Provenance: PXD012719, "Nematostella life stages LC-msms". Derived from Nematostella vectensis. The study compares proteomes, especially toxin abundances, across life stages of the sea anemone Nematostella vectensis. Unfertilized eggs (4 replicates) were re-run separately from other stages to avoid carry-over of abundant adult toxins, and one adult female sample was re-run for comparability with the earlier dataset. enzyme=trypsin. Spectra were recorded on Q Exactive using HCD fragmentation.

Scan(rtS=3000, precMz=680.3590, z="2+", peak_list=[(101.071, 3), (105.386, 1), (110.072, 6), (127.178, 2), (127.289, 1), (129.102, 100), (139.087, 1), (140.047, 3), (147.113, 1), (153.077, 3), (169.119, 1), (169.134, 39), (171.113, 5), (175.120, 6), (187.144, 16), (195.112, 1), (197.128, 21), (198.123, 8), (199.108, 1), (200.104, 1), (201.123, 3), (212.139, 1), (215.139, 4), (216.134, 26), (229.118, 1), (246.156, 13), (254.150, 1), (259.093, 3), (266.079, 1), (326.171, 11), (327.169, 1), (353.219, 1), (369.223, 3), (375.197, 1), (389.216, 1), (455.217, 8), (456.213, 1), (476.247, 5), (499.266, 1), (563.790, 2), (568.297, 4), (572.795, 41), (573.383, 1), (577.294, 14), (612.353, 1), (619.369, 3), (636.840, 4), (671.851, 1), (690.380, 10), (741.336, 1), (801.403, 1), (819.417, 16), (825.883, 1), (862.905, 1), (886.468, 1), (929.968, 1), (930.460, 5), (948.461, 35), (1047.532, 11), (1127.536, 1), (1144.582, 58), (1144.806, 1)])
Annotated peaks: 175.120 = y1 | 246.156 = y2 | 375.197 = y3 | 476.247 = y4 | 577.294 = y5 | 690.380 = y6 | 819.417 = y7 | 948.461 = y8 | 1047.532 = y9 | 1144.582 = y10 | 572.795 = y10++ | 636.840 = y11++ | 216.134 = b2 | 801.403 = y7-H2O | 930.460 = y8-H2O | 563.790 = y10-H2O++ | 198.123 = b2-H2O | 199.108 = b2-NH3 | 671.851 = parent-NH3++ | 169.134 = int PV-CO | 187.144 = int LT-CO | 197.128 = int PV | 201.123 = int VE-CO | 215.139 = int LT | 229.118 = int VE | 259.093 = int EE | 326.171 = int PVE | 568.297 = int PVEEL
Peptide candidates: {"SKPVEELTTEAR": 0.99}
Mods: none
Chemical formula: C57H98N16O22
Monoisotopic mass: 1358.7042 Da
Intensity explained: 69%
Bonds covered: 11 of 11
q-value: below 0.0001
Protein match: Uncharacterized protein (NEMVEDRAFT_v1g236578, A7RRT7)
Species: Nematostella vectensis
Measured neutral mass: 1358.703 Da